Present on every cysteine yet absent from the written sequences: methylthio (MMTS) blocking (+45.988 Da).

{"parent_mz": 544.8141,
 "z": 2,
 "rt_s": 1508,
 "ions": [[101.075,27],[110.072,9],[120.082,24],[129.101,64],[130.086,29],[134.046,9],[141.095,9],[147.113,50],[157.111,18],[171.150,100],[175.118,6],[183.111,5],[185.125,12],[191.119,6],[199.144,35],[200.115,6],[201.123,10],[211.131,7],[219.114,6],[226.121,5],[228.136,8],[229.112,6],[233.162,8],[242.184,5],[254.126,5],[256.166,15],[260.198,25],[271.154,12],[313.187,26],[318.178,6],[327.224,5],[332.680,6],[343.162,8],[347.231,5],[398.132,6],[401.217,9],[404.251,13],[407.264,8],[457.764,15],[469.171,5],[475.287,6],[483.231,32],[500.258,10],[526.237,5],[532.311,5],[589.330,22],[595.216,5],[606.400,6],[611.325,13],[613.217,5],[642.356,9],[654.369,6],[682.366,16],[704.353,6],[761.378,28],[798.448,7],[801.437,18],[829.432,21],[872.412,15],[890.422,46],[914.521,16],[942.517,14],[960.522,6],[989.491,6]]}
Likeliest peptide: RNPDKAFLK
Reliability: near certain, 99%
Precursor mass error: -0.2 ppm | Neutral mass: 1087.614 Da | Order not shown by the fragments: R1-N2, P3-D4
Peak assignments:
129.101  y1-H2O
147.113  y1
483.231  b4
130.086  y1-NH3
260.198  y2
120.082  F immonium
829.432  b7
801.437  a7
914.521  y8-H2O
682.366  b6
457.764  y8-H2O++
942.517  b8
611.325  b5
271.154  b2
407.264  y3
654.369  a6
332.680  b6-H2O++
606.400  y5
254.126  b2-NH3

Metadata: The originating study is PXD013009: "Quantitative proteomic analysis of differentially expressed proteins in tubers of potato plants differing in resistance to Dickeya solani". Sample: Solanum tuberosum. The sample: material: tuber tissue. The digestion used trypsin. Measurements were performed with Q Exactive as the instrument.